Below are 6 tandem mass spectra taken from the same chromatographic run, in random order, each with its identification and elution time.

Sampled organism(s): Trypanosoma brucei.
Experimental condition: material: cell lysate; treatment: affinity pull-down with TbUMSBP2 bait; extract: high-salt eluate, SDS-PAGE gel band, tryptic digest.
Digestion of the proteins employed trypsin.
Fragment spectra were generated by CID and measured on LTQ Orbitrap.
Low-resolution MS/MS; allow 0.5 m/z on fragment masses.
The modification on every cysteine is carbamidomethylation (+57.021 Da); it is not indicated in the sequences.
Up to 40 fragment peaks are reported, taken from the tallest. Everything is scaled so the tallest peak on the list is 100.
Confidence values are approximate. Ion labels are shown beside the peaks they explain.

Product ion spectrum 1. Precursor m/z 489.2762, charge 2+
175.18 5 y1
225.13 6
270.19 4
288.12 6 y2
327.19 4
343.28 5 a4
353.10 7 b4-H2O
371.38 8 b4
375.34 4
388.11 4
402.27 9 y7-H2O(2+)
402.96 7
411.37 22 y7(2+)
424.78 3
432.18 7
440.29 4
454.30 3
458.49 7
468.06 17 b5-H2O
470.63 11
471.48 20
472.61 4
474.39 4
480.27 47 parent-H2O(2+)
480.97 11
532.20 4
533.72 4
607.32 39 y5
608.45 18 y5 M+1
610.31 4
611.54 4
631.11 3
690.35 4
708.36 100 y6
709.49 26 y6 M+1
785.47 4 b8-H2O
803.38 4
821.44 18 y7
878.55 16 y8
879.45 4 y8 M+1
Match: VGITDGFIR
Confidence: 99%
Competing matches: n/a
Retention time: 30.3 min

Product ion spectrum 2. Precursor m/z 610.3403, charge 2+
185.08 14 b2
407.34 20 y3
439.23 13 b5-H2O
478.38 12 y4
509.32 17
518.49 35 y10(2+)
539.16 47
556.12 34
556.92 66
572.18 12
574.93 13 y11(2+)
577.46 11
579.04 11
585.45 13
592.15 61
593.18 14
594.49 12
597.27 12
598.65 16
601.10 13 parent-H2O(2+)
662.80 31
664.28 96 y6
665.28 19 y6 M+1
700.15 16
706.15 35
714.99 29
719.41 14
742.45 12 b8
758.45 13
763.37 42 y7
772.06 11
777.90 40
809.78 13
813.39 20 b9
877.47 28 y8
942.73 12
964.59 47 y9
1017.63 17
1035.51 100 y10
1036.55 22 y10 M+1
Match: AIASNVDAAFLK
Confidence: 99%
Competing matches: n/a
Retention time: 30.8 min

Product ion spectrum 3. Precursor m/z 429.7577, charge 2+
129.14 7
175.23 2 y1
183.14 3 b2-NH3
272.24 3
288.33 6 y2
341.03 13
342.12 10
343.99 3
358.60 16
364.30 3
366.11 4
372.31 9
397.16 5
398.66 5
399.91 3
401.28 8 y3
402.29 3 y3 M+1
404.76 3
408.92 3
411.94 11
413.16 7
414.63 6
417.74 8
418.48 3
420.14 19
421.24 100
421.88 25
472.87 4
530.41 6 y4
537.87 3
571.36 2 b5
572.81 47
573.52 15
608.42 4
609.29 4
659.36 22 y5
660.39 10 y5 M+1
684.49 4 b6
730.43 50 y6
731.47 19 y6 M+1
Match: KAEEIIR
Confidence: 99%
Competing matches: n/a
Retention time: 16.2 min

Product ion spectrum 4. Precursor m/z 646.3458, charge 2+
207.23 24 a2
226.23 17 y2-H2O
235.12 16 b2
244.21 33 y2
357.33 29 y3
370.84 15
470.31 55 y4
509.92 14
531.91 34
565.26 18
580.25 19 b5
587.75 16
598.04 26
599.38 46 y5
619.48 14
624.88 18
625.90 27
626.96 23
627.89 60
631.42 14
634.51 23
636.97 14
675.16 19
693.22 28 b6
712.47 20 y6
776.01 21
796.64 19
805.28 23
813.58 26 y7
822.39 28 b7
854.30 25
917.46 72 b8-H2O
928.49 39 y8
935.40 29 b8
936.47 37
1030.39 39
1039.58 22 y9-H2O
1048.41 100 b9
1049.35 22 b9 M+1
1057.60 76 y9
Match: SFEDTLELLPK
Confidence: 99%
Competing matches: n/a
Retention time: 37.1 min

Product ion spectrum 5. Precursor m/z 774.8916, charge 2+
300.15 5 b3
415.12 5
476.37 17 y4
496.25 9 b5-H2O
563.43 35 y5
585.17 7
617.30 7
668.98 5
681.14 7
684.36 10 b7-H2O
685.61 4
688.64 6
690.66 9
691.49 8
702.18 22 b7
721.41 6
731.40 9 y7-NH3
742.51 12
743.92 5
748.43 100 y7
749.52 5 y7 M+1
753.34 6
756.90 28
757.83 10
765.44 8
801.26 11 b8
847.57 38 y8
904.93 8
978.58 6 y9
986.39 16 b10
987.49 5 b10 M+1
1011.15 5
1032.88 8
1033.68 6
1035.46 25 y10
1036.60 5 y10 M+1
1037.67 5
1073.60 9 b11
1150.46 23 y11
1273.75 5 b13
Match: VAEVDGMVGQSSLTR
Confidence: 99%
Competing matches: n/a
Retention time: 26.3 min

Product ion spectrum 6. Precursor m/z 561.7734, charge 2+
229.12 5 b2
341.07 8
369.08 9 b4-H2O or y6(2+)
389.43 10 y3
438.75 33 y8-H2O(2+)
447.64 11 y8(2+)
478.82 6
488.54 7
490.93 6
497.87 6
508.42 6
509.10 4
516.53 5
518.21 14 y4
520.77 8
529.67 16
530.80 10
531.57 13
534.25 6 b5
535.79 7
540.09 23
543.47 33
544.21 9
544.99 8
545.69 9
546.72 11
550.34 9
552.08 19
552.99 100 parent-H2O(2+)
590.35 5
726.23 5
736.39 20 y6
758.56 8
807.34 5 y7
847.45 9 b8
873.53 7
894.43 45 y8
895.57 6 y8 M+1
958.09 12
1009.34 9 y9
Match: IDSAM[+15.9949]AELEK
Confidence: 99%
Competing matches: n/a
Retention time: 19.9 min